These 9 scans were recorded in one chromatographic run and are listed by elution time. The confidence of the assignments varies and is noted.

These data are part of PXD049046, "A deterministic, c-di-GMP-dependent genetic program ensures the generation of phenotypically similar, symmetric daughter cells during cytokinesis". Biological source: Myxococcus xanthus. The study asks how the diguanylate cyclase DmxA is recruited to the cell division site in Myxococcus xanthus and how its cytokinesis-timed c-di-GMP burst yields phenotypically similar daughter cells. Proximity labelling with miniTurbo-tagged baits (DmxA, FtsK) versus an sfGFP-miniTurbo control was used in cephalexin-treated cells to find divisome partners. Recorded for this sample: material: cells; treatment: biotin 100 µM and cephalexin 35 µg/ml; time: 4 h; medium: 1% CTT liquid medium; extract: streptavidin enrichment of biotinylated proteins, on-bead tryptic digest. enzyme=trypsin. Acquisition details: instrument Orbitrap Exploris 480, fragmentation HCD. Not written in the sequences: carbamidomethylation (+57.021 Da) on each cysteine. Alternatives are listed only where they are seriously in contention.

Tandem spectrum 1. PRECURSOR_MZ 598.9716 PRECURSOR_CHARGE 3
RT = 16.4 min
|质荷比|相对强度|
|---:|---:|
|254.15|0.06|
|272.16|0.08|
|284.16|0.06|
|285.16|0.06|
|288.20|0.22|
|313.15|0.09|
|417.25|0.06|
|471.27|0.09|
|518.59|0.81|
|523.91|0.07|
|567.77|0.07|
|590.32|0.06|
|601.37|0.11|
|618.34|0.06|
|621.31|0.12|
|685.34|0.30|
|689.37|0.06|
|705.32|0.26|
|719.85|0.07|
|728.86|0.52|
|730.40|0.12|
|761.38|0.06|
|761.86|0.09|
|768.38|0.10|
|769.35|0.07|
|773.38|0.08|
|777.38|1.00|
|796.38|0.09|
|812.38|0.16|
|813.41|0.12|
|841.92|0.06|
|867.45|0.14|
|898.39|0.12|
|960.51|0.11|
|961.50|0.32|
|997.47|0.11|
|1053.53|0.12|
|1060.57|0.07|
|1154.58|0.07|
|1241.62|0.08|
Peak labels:
  288.20 y2
  417.25 y3
  601.37 y5
  730.40 y6
  1053.53 y9
  1154.58 y10
  1241.62 y11
  621.31 y11 2+
  685.34 y13 2+
  728.86 y14 2+
  777.38 y15 2+
  518.59 y15 3+
  719.85 y14-H2O 2+
  768.38 y15-H2O 2+
  284.16 internal VPS
  313.15 internal PSGA
Possible sequences:
#1 AAVPSGASTGEHEAIELR (firm, 99%)
Chemical formula: C75H123N23O28
Calculated mass: 1793.8908 Da
Backbone bonds with an ion: 10 of 17
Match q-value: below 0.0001
Taxon: Myxococcus xanthus

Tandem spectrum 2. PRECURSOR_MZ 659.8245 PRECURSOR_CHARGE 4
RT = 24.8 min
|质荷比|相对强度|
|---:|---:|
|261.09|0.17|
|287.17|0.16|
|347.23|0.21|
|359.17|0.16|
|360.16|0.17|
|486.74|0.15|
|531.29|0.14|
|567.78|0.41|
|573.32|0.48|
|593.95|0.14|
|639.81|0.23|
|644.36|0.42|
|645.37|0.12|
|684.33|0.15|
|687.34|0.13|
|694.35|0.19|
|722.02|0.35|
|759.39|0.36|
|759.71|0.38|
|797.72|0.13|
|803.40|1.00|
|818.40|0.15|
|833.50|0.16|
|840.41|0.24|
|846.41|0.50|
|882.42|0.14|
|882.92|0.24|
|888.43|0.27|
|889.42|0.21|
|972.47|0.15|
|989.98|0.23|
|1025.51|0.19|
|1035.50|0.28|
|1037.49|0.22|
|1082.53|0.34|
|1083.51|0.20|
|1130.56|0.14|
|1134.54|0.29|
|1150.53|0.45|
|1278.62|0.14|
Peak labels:
  347.23 y3
  573.32 y5
  287.17 y5 2+
  644.36 y6
  759.39 y7
  888.43 y8
  1035.50 y9
  1150.53 y10
  1278.62 y11
  639.81 y11 2+
  882.42 y15 2+
  989.98 y17 2+
  1025.51 y18 2+
  1082.53 y19 2+
  722.02 y19 3+
  759.71 y20 3+
  803.40 y21 3+
  846.41 y22 3+
  360.16 b3
  1130.56 y20-NH3 2+
  261.09 internal EM
  359.17 internal MLN
Possible sequences:
#1 VEMLNASKEDLQKDFEDAPEVTK (firm, 99%)
Chemical formula: C113H182N28O42S
Calculated mass: 2635.2687 Da
Backbone bonds with an ion: 15 of 22
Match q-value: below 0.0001

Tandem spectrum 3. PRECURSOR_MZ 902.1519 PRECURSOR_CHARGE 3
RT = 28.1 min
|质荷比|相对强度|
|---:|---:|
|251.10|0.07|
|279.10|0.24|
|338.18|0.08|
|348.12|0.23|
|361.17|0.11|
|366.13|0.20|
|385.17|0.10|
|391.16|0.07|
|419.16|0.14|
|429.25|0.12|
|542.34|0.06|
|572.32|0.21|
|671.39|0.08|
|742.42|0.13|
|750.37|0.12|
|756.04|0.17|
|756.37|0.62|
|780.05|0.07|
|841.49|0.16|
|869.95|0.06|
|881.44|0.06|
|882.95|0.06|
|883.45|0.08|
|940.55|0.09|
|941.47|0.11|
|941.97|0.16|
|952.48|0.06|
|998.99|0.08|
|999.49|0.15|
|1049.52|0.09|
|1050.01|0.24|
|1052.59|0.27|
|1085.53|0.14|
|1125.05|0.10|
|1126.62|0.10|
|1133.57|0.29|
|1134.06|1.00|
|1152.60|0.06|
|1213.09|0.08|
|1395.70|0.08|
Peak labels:
  572.32 y6
  671.39 y7
  742.42 y8
  841.49 y9
  940.55 y10
  1126.62 y12
  1052.59 b10
  882.95 b18 2+
  883.45 b18 2+ isotope
Possible sequences:
#1 YPGPRPASLIPVSDGAGEVVAVGPGVSR (good, 90%)
Chemical formula: C120H194N34O37
Calculated mass: 2703.4344 Da
Backbone bonds with an ion: 7 of 27
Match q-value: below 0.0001
Taxon: Myxococcus xanthus

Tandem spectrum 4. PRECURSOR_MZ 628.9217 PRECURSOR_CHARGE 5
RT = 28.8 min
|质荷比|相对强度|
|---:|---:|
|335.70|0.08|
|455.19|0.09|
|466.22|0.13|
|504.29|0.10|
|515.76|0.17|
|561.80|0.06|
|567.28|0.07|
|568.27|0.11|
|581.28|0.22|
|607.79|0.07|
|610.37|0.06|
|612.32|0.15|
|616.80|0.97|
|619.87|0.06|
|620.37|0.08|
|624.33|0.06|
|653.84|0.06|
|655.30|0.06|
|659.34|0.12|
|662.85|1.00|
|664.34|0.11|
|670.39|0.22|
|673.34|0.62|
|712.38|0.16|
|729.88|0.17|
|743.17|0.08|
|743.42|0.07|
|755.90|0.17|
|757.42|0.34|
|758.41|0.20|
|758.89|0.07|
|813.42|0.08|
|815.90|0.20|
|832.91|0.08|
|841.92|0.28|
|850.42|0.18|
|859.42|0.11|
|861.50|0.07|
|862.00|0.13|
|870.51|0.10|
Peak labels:
  670.39 y7
  335.70 y7 2+
  757.42 y8
  870.51 y9
  504.29 y10 2+
  561.80 y11 2+
  612.32 y12 2+
  662.85 y13 2+
  712.38 y14 2+
  755.90 y15 2+
  813.42 y16 2+
  841.92 y17 2+
  466.22 b9 2+
  515.76 b10 2+
  581.28 b11 2+
  616.80 b12 2+
  673.34 b13 2+
  729.88 b14 2+
  815.90 b16 2+
  859.42 b17 2+
  653.84 y13-H2O 2+
  832.91 y17-H2O 2+
  607.79 b12-H2O 2+
  850.42 b17-H2O 2+
  455.19 internal TTDH
Possible sequences:
#1 ATQDIHGAHVMALLGDSVTTDHISPAGNIAK (firm, 99%)
Chemical formula: C134H218N40O45S
Calculated mass: 3139.5720 Da
Backbone bonds with an ion: 16 of 30
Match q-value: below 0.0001

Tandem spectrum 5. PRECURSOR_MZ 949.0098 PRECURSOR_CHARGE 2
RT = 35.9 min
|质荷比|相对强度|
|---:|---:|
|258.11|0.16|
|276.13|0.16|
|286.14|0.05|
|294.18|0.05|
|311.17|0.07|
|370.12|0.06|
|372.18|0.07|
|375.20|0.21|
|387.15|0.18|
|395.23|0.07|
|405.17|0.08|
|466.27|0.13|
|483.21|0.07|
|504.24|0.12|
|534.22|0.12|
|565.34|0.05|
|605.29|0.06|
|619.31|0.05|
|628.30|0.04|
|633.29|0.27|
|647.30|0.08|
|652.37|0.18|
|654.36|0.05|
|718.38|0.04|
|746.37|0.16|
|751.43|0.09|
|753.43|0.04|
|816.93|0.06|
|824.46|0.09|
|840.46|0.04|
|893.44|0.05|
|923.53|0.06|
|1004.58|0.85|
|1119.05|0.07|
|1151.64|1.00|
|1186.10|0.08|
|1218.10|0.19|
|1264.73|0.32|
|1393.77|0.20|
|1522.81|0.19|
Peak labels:
  294.18 y2
  395.23 y3
  466.27 y4
  565.34 y5
  652.37 y6
  751.43 y7
  1004.58 y10
  1151.64 y11
  1264.73 y12
  1393.77 y13
  1522.81 y14
  375.20 b3
  504.24 b4
  633.29 b5
  746.37 b6
  893.44 b7
  816.93 y15-H2O 2+
  605.29 a5
  718.38 a6
  258.11 internal QE
  276.13 internal FQ
  372.18 internal EEI
  387.15 internal QEE
  405.17 internal FQE
  534.22 internal FQEE
Possible sequences:
#1 VFQEEIFGPVVSVATFK (firm, 99%)
Chemical formula: C91H137N19O25
Calculated mass: 1896.0033 Da
Backbone bonds with an ion: 11 of 16
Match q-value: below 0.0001
Likely co-fragmented peptide: TSEPNVYAVGDIIPTPM[Oxidation]LAHMASAECVVAVEHIAGK, 4+, precursor 949.22. Ions: b6 628.30, y6 654.36, y7 753.43, y8 824.46, y9 923.53

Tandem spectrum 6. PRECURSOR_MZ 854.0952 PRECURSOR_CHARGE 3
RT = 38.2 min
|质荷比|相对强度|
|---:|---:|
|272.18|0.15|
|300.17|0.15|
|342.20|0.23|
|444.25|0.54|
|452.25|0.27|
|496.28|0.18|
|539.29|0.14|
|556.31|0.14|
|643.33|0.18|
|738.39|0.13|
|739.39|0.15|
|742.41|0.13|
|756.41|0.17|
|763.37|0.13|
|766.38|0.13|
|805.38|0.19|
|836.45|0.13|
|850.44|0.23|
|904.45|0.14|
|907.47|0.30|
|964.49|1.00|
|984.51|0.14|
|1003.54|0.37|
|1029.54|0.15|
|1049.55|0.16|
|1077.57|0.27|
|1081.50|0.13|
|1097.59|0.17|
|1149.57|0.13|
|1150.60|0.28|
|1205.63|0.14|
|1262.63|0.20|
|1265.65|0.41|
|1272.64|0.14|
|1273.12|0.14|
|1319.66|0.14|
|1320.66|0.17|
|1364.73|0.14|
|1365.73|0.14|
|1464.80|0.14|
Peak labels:
  452.25 y4
  850.44 y8
  907.47 y9
  964.49 y10
  1077.57 y11
  539.29 y11 2+
  766.38 y15 2+
  556.31 b6
  1029.54 b10
  739.39 b8-NH3
  1262.63 b12-NH3
Possible sequences:
#1 LGANSLLSCIYSGM[Oxidation]IGGPAMVSFAK (good, 90%)
Chemical formula: C112H182N28O34S3
Calculated mass: 2559.2535 Da
Backbone bonds with an ion: 7 of 24
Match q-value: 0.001
Taxon: Myxococcus xanthus

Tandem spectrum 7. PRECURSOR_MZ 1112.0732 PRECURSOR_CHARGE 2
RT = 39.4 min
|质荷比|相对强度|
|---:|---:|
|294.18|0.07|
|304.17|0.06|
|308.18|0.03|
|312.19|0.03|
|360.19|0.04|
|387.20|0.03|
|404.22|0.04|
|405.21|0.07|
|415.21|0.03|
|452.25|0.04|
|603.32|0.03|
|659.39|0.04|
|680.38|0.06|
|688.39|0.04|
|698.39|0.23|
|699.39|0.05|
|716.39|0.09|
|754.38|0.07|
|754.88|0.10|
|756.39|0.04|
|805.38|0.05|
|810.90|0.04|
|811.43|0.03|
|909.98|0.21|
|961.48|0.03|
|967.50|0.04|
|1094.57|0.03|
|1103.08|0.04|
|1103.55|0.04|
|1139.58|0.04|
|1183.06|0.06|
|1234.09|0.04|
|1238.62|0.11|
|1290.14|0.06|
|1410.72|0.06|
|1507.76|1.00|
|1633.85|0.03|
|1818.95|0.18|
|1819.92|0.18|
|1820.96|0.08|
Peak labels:
  404.22 y4
  659.39 y7
  1238.62 y12
  1410.72 y14
  1507.76 y15
  754.38 y15 2+
  1818.95 y18
  909.98 y18 2+
  304.17 b3
  405.21 b4
  603.32 b6
  716.39 b7
  1819.92 b18
  387.20 b4-H2O
  698.39 b7-H2O
  1103.08 parent-H2O 2+
  294.18 internal PTL-H2O
  312.19 internal PTL
  754.88 y15 2+ isotope
Possible sequences:
#1 VFGTPTLPATGYVEMALAAGTR (good, 90%)
Chemical formula: C100H159N25O30S
Calculated mass: 2222.1405 Da
Backbone bonds with an ion: 8 of 21
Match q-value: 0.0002
Taxon: Myxococcus xanthus

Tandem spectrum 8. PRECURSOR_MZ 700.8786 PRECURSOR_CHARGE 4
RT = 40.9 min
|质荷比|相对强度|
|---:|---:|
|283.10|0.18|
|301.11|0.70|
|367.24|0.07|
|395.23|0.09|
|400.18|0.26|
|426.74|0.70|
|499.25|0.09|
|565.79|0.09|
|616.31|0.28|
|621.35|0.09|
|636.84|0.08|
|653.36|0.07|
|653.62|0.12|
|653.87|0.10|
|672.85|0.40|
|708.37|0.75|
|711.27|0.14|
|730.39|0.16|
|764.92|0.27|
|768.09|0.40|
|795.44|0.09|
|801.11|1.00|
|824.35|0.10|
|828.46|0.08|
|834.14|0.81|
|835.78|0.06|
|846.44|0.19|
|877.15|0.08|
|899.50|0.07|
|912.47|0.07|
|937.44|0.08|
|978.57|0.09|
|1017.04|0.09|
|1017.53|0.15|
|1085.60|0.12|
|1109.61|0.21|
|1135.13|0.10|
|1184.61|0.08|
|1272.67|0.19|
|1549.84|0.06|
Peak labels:
  426.74 y7 2+
  565.79 y9 2+
  616.31 y10 2+
  672.85 y11 2+
  708.37 y12 2+
  764.92 y13 2+
  846.44 y14 2+
  1017.04 y17 2+
  730.39 y18 3+
  768.09 y19 3+
  801.11 y20 3+
  834.14 y21 3+
  301.11 b3
  400.18 b4
  499.25 b5
  978.57 b9
  1109.61 b10
  1272.67 b11
  636.84 b11 2+
  283.10 b3-H2O
  1017.53 y17 2+ isotope
Possible sequences:
#1 DGQVVIRPIMYIALTYDHRLVDGR (firm, 99%)
Chemical formula: C125H202N36O35S
Calculated mass: 2799.4854 Da
Backbone bonds with an ion: 13 of 23
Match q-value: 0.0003
Taxon: Myxococcus xanthus

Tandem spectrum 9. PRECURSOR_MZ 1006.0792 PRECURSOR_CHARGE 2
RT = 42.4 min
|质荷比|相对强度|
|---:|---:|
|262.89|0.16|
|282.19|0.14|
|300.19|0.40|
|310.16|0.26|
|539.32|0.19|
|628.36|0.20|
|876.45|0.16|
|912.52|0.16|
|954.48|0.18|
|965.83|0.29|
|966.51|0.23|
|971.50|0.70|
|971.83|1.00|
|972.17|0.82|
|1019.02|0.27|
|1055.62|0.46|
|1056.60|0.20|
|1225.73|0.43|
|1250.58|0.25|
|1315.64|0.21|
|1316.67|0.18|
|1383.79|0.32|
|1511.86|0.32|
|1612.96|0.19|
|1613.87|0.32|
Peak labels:
  1055.62 y11
  1225.73 y13
  1383.79 y15
  1511.86 y17
  300.19 b3
  628.36 b7
  282.19 b3-H2O
  539.32 b6-H2O
Possible sequences:
#1 TVVVTGASAGIGEALAVVLAGR (tentative, 60%)
#2 another sequence or form (tentative, 40%)